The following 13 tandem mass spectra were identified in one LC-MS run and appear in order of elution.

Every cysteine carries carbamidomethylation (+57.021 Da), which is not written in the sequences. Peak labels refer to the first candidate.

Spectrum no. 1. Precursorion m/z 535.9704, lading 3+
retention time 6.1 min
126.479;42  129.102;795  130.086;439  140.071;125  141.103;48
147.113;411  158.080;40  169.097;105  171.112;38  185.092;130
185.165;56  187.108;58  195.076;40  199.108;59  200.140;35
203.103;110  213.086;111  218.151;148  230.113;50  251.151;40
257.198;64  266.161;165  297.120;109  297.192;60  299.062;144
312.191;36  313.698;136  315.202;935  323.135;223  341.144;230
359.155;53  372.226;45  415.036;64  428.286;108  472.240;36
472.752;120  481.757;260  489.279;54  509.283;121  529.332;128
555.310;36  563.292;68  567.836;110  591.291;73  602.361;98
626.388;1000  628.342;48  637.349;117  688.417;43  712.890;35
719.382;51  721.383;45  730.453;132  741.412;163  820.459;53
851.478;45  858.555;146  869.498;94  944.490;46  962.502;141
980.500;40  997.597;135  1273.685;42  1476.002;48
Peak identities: 147.113 -> y1 +K, 218.151 -> y2 +A, 315.202 -> y3 +P, 428.286 -> y4 +L, 529.332 -> y5 +T, 626.388 -> y6 +P, 313.698 -> y6²⁺, 741.412 -> y7 +D, 869.498 -> y8 +K, 997.597 -> y9 +K, 567.836 -> y10²⁺ +H, 688.417 -> y12²⁺ +QL, 359.155 -> b3 +ETQ, 472.240 -> b4 +L, 980.500 -> b8, 129.102 -> y1-H2O, 130.086 -> y1-NH3, 200.140 -> y2-H2O, 297.192 -> y3-H2O, 213.086 -> b2-H2O, 341.144 -> b3-H2O, 591.291 -> b5-H2O, 719.382 -> b6-H2O, 962.502 -> b8-H2O, 481.757 -> b8-H2O²⁺, 1273.685 -> b11-H2O, 637.349 -> b11-H2O²⁺, 721.383 -> b13-H2O²⁺, 203.103 -> a2, 141.103 -> int. PA-CO, 169.097 -> int. PA, 171.112 -> int. PT-CO, 199.108 -> int. PT, 230.113 -> int. TQ, 251.151 -> int. LH, 257.198 -> int. KK, 266.161 -> int. HK, 312.191 -> int. PTL, 372.226 -> int. KKD, 509.283 -> int. HKKD
ID: ETQLHKKDPTLPAK
Posterior probability: 0.99
Also possible: none found
Mods: none; Error: +0.5 ppm; From protein: Uncharacterized protein (SMACR_05766, A0A8S8ZQQ4); Residues: 97-110; Neutral mass: 1604.889 Da

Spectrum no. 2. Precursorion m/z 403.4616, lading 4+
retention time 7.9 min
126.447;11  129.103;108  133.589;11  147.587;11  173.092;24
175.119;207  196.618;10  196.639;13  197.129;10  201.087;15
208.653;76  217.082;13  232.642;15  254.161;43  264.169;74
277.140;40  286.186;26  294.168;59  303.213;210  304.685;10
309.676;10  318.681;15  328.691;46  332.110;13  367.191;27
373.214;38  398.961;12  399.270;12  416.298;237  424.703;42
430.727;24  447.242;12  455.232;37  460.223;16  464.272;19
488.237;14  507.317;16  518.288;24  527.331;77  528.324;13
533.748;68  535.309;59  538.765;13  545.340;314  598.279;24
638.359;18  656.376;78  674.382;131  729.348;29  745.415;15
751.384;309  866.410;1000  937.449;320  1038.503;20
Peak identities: 175.119 -> y1 +R, 303.213 -> y2 +K, 416.298 -> y3 +L, 208.653 -> y3²⁺, 545.340 -> y4 +E, 674.382 -> y5 +E, 745.415 -> y6 +A, 373.214 -> y6²⁺, 430.727 -> y7²⁺ +D, 488.237 -> y8²⁺ +D, 538.765 -> y9²⁺ +T, 294.168 -> b2 +HR, 147.587 -> b2²⁺, 464.272 -> b4 +LG, 232.642 -> b4²⁺, 535.309 -> b5 +A, 318.681 -> b6²⁺ +T, 751.384 -> b7 +D, 866.410 -> b8 +D, 937.449 -> b9 +A, 533.748 -> b10²⁺ +E, 286.186 -> y2-NH3, 399.270 -> y3-NH3, 527.331 -> y4-H2O, 264.169 -> y4-H2O²⁺, 656.376 -> y5-H2O, 328.691 -> y5-H2O²⁺, 277.140 -> b2-NH3, 447.242 -> b4-NH3, 518.288 -> b5-NH3, 309.676 -> b6-H2O²⁺, 367.191 -> b7-H2O²⁺, 424.703 -> b8-H2O²⁺, 460.223 -> b9-H2O²⁺, 507.317 -> a5, 398.961 -> p-H2O⁴⁺, 173.092 -> int. AT, 201.087 -> int. AE, 217.082 -> int. TD, 332.110 -> int. TDD
ID: HRLGATDDAEELKR
Posterior probability: 0.99
Also possible: none found
Mods: none; Error: +0.0 ppm; From protein: non-specific serine/threonine protein kinase (SMACR_02921, A0A8S8ZXD3); Residues: 543-556; Neutral mass: 1609.817 Da

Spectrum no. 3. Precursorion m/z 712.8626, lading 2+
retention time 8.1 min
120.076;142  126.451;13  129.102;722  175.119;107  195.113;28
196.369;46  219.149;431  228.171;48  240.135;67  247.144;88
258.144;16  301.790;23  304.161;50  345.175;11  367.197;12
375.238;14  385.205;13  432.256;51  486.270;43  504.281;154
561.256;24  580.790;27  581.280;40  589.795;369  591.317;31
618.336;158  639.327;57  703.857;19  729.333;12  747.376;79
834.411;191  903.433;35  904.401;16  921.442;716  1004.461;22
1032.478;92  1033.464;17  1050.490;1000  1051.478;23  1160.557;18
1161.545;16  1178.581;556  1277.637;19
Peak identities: 175.119 -> y1 +R, 304.161 -> y2 +E, 432.256 -> y3 +K, 618.336 -> y4 +W, 747.376 -> y5 +E, 834.411 -> y6 +S, 921.442 -> y7 +S, 1050.490 -> y8 +E, 1178.581 -> y9 +K, 589.795 -> y9²⁺, 1277.637 -> y10 +V, 639.327 -> y10²⁺, 247.144 -> b2 +FV, 375.238 -> b3 +K, 504.281 -> b4 +E, 591.317 -> b5 +S, 903.433 -> y7-H2O, 1032.478 -> y8-H2O, 1033.464 -> y8-NH3, 1160.557 -> y9-H2O, 1161.545 -> y9-NH3, 580.790 -> y9-H2O²⁺, 581.280 -> y9-NH3²⁺, 486.270 -> b4-H2O, 219.149 -> a2, 703.857 -> p-H2O²⁺, 228.171 -> int. VK, 240.135 -> int. KE-H2O, 258.144 -> int. KE, 345.175 -> int. KES
ID: FVKESSEWKER
Posterior probability: 0.99
Also possible: none found
Mods: none; Error: +0.7 ppm; Neutral mass: 1423.711 Da

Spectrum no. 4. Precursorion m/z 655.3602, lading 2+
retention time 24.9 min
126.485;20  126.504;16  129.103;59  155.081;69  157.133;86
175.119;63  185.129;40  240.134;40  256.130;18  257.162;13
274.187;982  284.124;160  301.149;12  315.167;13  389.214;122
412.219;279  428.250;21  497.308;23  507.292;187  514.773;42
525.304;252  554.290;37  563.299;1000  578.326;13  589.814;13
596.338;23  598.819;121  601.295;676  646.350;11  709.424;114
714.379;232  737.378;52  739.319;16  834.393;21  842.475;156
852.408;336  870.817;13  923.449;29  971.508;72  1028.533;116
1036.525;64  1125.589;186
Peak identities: 175.119 -> y1 +R, 274.187 -> y2 +V, 389.214 -> y3 +D, 601.295 -> y5 +PD, 714.379 -> y6 +I, 842.475 -> y7 +K, 971.508 -> y8 +E, 1028.533 -> y9 +G, 514.773 -> y9²⁺, 1125.589 -> y10 +P, 563.299 -> y10²⁺, 598.819 -> y11²⁺ +A, 185.129 -> b2 +LA, 596.338 -> b6, 709.424 -> b7 +I, 1036.525 -> b10 +PDD, 257.162 -> y2-NH3, 554.290 -> y10-H2O²⁺, 589.814 -> y11-H2O²⁺, 578.326 -> b6-H2O, 157.133 -> a2, 646.350 -> p-H2O²⁺, 155.081 -> int. PG, 284.124 -> int. PGE, 315.167 -> int. GEK, 412.219 -> int. PGEK, 428.250 -> int. GEKI, 525.304 -> int. PGEKI
ID: LAPGEKIPDDVR
Posterior probability: 0.99
Also possible: none found
Mods: none; Error: +1.6 ppm; From protein: Uncharacterized protein (SMACR_06292, A0A8S8ZWH9); Residues: 158-169; Neutral mass: 1308.706 Da

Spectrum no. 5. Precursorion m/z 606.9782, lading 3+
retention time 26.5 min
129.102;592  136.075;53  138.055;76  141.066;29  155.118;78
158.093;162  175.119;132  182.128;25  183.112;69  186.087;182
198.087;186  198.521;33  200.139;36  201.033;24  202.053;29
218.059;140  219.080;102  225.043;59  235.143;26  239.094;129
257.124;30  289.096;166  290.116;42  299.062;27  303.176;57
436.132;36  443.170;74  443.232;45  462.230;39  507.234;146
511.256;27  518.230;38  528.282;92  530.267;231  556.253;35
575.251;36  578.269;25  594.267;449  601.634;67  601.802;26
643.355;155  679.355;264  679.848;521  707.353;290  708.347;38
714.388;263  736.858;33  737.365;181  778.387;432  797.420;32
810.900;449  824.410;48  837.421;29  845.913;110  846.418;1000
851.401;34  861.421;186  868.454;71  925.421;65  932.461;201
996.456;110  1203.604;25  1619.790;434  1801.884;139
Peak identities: 175.119 -> y1 +R, 303.176 -> y2 +Q, 528.282 -> y4 +PQ, 679.355 -> y11²⁺, 736.858 -> y12²⁺ +D, 1619.790 -> y13 +F, 845.913 -> y14²⁺ +A, 200.139 -> b2 +KA, 462.230 -> b4 +FD, 158.093 -> y1-NH3, 511.256 -> y4-NH3, 837.421 -> y14-NH3²⁺, 182.128 -> b2-H2O, 183.112 -> b2-NH3
ID: KAFDGVWRETTPQQR
Posterior probability: 0.99
Also possible: none found
Mods: none; Error: -2.5 ppm; From protein: Aldehyde dehydrogenase (SMACR_08869, A0A8S8ZEQ2); Residues: 69-83; Neutral mass: 1817.913 Da
Probable second peptide in the scan: GCAM[Oxidation]ALSGM[Oxidation]GAR, 2+, precursor 607.26. Ions: 218.059 -> b2, 289.096 -> b3, 436.132 -> b4, 507.234 -> y5, 594.267 -> y6, 707.353 -> y7, 778.387 -> y8, 925.421 -> y9, 996.456 -> y10

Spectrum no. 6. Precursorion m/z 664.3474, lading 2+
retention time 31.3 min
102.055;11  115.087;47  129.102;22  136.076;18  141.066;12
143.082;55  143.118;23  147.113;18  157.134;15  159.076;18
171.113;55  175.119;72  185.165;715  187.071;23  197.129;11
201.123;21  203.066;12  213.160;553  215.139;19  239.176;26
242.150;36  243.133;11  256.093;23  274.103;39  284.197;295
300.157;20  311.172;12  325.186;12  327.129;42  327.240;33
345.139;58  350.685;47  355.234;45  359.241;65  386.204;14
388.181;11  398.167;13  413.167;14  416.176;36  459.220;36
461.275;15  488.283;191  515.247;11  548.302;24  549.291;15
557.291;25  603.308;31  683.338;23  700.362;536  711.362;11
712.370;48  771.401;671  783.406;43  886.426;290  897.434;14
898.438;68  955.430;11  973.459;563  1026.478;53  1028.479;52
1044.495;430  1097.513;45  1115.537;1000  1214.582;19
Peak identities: 175.119 -> y1 +R, 359.241 -> y3 +AI, 488.283 -> y4 +E, 603.308 -> y5 +D, 700.362 -> y6 +P, 350.685 -> y6²⁺, 771.401 -> y7 +A, 386.204 -> y7²⁺, 886.426 -> y8 +D, 973.459 -> y9 +S, 1044.495 -> y10 +A, 1115.537 -> y11 +A, 213.160 -> b2 +IV, 284.197 -> b3 +A, 355.234 -> b4 +A, 557.291 -> b6 +SD, 683.338 -> y6-NH3, 1026.478 -> y10-H2O, 1097.513 -> y11-H2O, 185.165 -> a2, 327.240 -> a4, 115.087 -> int. AA-CO, 141.066 -> int. AS-H2O, 143.082 -> int. AA, 143.118 -> int. VA-CO, 159.076 -> int. AS, 171.113 -> int. VA, 187.071 -> int. DA, 203.066 -> int. SD, 242.150 -> int. VAA, 256.093 -> int. ASD-H2O, 274.103 -> int. ASD, 345.139 -> int. AASD, 413.167 -> int. APDE, 102.055 -> E immonium
ID: IVAASDAPDEAIR
Posterior probability: 0.99
Also possible: none found
Mods: none; Error: +1.7 ppm; From protein: RAD50-interacting protein 1 (SMACR_03709, A0A8S9A0Y9); Residues: 83-95; Neutral mass: 1326.680 Da

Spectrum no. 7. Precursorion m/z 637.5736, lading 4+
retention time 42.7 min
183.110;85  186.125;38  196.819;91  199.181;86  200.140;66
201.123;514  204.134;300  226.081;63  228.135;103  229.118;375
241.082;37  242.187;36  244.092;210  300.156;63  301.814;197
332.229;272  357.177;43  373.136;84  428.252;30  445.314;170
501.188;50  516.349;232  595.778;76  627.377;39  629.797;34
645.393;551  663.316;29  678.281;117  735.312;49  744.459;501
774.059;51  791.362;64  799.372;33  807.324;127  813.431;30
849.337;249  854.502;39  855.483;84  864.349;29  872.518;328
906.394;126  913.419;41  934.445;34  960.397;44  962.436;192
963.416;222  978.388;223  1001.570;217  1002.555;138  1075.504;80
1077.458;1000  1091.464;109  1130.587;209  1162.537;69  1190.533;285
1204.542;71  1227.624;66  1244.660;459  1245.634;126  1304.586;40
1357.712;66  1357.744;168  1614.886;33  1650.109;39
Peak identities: 204.134 -> y2 +GK, 332.229 -> y3 +K, 445.314 -> y4 +L, 516.349 -> y5 +A, 645.393 -> y6 +E, 744.459 -> y7 +V, 872.518 -> y8 +Q, 1001.570 -> y9 +E, 1130.587 -> y10 +E, 1244.660 -> y11 +N, 1357.744 -> y12 +L, 229.118 -> b2 +VE, 663.316 -> b5 +YRD, 791.362 -> b6 +Q, 906.394 -> b7 +D, 963.416 -> b8 +G, 1077.458 -> b9 +N, 1190.533 -> b10 +L, 595.778 -> b10²⁺, 186.125 -> y2-H2O, 627.377 -> y6-H2O, 854.502 -> y8-H2O, 855.483 -> y8-NH3, 428.252 -> y8-NH3²⁺, 1227.624 -> y11-NH3, 201.123 -> a2, 200.140 -> int. NL-CO, 228.135 -> int. NL, 242.187 -> int. LK, 244.092 -> int. DQ, 300.156 -> int. VEA, 357.177 -> int. LNE, 373.136 -> int. NEE
ID: VEYRDQDGNLLNEEQVEALKGK
Posterior probability: 0.99
Also possible: none found
Mods: none; Error: +1.6 ppm; From protein: dolichyl-phosphate-mannose--protein mannosyltransferase (SMACR_06805, A0A8S8ZM15); Residues: 843-864; Neutral mass: 2546.265 Da

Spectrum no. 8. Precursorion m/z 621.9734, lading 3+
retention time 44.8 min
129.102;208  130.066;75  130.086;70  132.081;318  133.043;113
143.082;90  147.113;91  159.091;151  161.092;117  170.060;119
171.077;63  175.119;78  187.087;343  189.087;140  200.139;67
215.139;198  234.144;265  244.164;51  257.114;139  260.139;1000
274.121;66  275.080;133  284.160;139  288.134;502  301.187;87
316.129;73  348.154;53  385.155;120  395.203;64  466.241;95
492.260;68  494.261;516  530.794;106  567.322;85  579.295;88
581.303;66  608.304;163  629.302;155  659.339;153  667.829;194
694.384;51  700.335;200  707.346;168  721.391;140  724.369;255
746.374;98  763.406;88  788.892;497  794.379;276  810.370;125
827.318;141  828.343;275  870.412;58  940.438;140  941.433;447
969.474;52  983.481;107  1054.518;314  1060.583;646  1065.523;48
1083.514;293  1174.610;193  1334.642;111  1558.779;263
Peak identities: 147.113 -> y1 +K, 234.144 -> y2 +S, 494.261 -> y4 +PY, 608.304 -> y5 +N, 721.391 -> y6 +L, 1060.583 -> y9 +PNK, 530.794 -> y9²⁺, 1174.610 -> y10 +N, 1334.642 -> y11 +C, 667.829 -> y11²⁺, 724.369 -> y12²⁺ +I, 788.892 -> y13²⁺ +E, 288.134 -> b2 +TW, 129.102 -> y1-H2O, 130.086 -> y1-NH3, 579.295 -> y10-NH3²⁺, 1558.779 -> y13-H2O, 260.139 -> a2, 274.121 -> int. IC, 275.080 -> int. CN, 316.129 -> int. WE, 348.154 -> int. PYS, 567.322 -> int. PNKLN, 133.043 -> C(cam) immonium, 159.091 -> W immonium
ID: TWEICNPNKLNPYSK
Posterior probability: 0.99
Also possible: none found
Mods: only the fixed ones; Error: -0.1 ppm; From protein: Amine oxidase (SMACR_00731, A0A8S9A3S4); Residues: 505-519; Neutral mass: 1862.898 Da
Probable second peptide in the scan: STGVHVLSM[Oxidation]AASGSSGMLR, 3+, precursor 621.97. Ions: 175.119 -> y1, 189.087 -> b2, 581.303 -> b6, 694.384 -> b7, 707.346 -> y7, 794.379 -> y8

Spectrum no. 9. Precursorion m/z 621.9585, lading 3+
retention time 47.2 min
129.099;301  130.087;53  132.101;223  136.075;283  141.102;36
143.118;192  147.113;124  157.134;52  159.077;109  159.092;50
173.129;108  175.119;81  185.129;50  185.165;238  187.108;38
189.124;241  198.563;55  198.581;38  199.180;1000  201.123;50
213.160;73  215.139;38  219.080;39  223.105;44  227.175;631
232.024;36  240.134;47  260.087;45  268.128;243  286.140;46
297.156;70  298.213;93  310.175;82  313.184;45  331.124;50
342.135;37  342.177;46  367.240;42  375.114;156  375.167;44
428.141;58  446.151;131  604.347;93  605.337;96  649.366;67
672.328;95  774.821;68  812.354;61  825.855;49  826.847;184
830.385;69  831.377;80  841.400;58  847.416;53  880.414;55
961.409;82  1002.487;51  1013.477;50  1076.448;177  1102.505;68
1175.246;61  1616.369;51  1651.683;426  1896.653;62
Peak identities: 132.101 -> y1 +L, 189.124 -> y2 +G, 847.416 -> y8, 227.175 -> b2 +IL, 298.213 -> b3 +A, 672.328 -> b7, 286.140 -> y3-NH3, 342.177 -> y4-H2O, 830.385 -> y8-NH3, 1076.448 -> y10-NH3, 774.821 -> y15-H2O²⁺, 367.240 -> b4-H2O, 199.180 -> a2, 260.087 -> int. SGD, 331.124 -> int. ASGD, 375.114 -> int. SGDD, 375.167 -> int. DMK
ID: ILASGDDVDMKTEEGNGL
Posterior probability: 0.90
Also possible: none found
Mods: none; Error: -1.7 ppm; From protein: Cleavage and polyadenylation specificity factor subunit 5 (SMACR_01968, A0A8S8ZQR3); Residues: 247-264; Neutral mass: 1862.854 Da

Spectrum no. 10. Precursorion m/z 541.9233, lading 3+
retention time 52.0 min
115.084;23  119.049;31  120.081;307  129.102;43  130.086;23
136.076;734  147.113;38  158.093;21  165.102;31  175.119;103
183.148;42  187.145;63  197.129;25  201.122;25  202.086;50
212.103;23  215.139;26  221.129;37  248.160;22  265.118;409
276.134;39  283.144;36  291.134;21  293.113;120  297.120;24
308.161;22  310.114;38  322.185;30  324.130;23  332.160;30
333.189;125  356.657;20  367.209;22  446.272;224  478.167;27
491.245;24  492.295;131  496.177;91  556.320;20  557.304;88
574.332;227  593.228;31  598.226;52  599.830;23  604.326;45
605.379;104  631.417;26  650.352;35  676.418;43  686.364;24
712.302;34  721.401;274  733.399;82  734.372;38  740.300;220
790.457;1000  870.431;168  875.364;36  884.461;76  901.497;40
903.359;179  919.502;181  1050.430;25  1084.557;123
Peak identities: 175.119 -> y1 +R, 333.189 -> y3 +SA, 446.272 -> y4 +L, 574.332 -> y5 +Q, 721.401 -> y6 +F, 884.461 -> y7 +Y, 324.130 -> b3 +GEH, 496.177 -> b5 +GD, 593.228 -> b6 +P, 297.120 -> b6²⁺, 740.300 -> b7 +F, 903.359 -> b8 +Y, 1050.430 -> b9 +F, 158.093 -> y1-NH3, 556.320 -> y5-H2O, 557.304 -> y5-NH3, 478.167 -> b5-H2O, 712.302 -> a7, 875.364 -> a8, 201.122 -> int. LS, 276.134 -> int. FQ, 310.114 -> int. HGD, 120.081 -> F immonium, 136.076 -> Y immonium
ID: GEHGDPFYFQLSAR
Posterior probability: 0.99
Also possible: none found
Mods: none; Error: +0.2 ppm; From protein: Vacuolar protein sorting-associated protein (SMACR_09548, A0A8S8ZY54); Residues: 2084-2097; Neutral mass: 1622.748 Da
Probable second peptide in the scan: YEGGALGIFR, 2+, precursor 541.79. Ions: 293.113 -> b2, 322.185 -> y2, 492.295 -> y4, 605.379 -> y5, 676.418 -> y6, 790.457 -> y8, 919.502 -> y9

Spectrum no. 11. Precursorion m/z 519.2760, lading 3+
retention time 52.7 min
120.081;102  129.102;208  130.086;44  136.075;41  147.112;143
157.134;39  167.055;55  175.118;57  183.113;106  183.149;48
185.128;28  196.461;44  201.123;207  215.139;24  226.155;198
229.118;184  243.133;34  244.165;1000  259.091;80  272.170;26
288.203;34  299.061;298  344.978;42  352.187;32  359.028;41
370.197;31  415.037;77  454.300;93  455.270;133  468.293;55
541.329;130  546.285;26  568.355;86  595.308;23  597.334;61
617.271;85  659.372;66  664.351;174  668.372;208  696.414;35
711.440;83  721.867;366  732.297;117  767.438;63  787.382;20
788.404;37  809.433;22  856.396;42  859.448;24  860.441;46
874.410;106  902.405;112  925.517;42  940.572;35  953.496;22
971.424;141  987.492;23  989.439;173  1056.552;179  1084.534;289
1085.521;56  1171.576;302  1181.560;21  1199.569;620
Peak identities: 147.112 -> y1 +K, 244.165 -> y2 +P, 454.300 -> y4 +PL, 541.329 -> y5 +S, 711.440 -> y7 +GL, 664.351 -> y12²⁺, 721.867 -> y13²⁺ +D, 229.118 -> b2 +ID, 902.405 -> b8, 1199.569 -> b11 +LSP, 129.102 -> y1-H2O, 130.086 -> y1-NH3, 226.155 -> y2-H2O, 809.433 -> y8-NH3, 1181.560 -> b11-H2O, 201.123 -> a2, 874.410 -> a8, 1171.576 -> a11
ID: IDMDRVDGLSPLPK
Posterior probability: 0.99
Also possible: none found
Mods: none; Error: -0.9 ppm; From protein: Glc8 protein (SMACR_07952, A0A8S8ZSQ0); Residues: 169-182; Neutral mass: 1554.806 Da

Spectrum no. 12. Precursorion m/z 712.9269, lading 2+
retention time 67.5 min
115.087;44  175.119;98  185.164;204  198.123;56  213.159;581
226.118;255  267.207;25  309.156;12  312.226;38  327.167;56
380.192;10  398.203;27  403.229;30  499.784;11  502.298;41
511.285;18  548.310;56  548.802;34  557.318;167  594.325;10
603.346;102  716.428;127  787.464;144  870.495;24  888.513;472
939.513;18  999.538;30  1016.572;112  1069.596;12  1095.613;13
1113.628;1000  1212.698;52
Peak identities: 175.119 -> y1 +R, 403.229 -> y3 +ID, 502.298 -> y4 +V, 603.346 -> y5 +T, 716.428 -> y6 +L, 787.464 -> y7 +A, 888.513 -> y8 +T, 1016.572 -> y9 +Q, 1113.628 -> y10 +P, 557.318 -> y10²⁺, 1212.698 -> y11 +V, 213.159 -> b2 +VL, 312.226 -> b3 +V, 999.538 -> y9-NH3, 499.784 -> y9-H2O²⁺, 1095.613 -> y10-H2O, 548.310 -> y10-H2O²⁺, 548.802 -> y10-NH3²⁺, 185.164 -> a2, 198.123 -> int. PQ-CO, 226.118 -> int. PQ, 309.156 -> int. PQT-H2O, 327.167 -> int. PQT, 398.203 -> int. PQTA, 511.285 -> int. PQTAL
ID: VLVPQTALTVIDR
Posterior probability: 0.99
Also possible: none found
Mods: none; Error: -0.4 ppm; From protein: Uncharacterized protein (SMACR_07559, A0A8S8ZYA4); Residues: 354-366; Neutral mass: 1423.839 Da

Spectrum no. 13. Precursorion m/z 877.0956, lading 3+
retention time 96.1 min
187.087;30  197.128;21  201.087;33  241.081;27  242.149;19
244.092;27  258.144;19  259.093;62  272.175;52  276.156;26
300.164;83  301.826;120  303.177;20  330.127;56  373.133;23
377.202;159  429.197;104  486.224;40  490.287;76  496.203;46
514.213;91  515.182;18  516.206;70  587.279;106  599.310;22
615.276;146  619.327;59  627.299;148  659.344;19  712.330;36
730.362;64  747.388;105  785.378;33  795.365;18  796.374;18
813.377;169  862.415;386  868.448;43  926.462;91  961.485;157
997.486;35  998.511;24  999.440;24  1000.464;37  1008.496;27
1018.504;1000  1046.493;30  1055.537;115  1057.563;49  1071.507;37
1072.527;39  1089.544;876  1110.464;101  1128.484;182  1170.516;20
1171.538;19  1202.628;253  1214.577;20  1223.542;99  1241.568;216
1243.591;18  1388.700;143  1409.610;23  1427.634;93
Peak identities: 276.156 -> y2 +EK, 377.202 -> y3 +T, 490.287 -> y4 +L, 619.327 -> y5 +E, 747.388 -> y6 +Q, 862.415 -> y7 +D, 961.485 -> y8 +V, 1018.504 -> y9 +G, 1089.544 -> y10 +A, 1202.628 -> y11 +L, 1388.700 -> y12 +W, 429.197 -> b4, 615.276 -> b5 +W, 712.330 -> b6 +P, 999.440 -> b9 +EGT, 1128.484 -> b10 +E, 1241.568 -> b11 +I, 1427.634 -> b12 +W, 258.144 -> y2-H2O, 730.362 -> y6-NH3, 1110.464 -> b10-H2O, 587.279 -> a5, 201.087 -> int. AE, 241.081 -> int. EE-H2O, 242.149 -> int. LAG, 244.092 -> int. DQ, 259.093 -> int. EE, 330.127 -> int. AEE, 373.133 -> int. DQE, 514.213 -> int. PEGTE, 516.206 -> int. AEEW, 627.299 -> int. PEGTEI
ID: VAEEWPEGTEIWLAGVDQELTEK
Posterior probability: 0.99
Also possible: none found
Mods: none; Error: +2.1 ppm; From protein: uracil phosphoribosyltransferase (SMACR_00078, A0A8S8ZHV5); Residues: 185-207; Neutral mass: 2628.265 Da

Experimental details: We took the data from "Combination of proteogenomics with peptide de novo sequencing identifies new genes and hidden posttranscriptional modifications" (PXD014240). This one is from Sordaria macrospora. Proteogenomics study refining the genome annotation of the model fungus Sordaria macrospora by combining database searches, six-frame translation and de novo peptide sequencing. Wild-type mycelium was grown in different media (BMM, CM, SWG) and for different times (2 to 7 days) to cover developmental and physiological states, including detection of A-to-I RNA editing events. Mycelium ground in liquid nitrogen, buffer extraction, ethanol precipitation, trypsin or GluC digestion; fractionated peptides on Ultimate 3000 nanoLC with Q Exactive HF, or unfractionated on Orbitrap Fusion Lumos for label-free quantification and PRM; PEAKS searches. Conditions of this sample: strain: R19027 (wild type); genotype: wild type; genome: PRJNA391581; material: mycelium; time: 7 days; medium: BMM liquid medium; method: trypsin digestion, pH 8. Digestion protease: trypsin.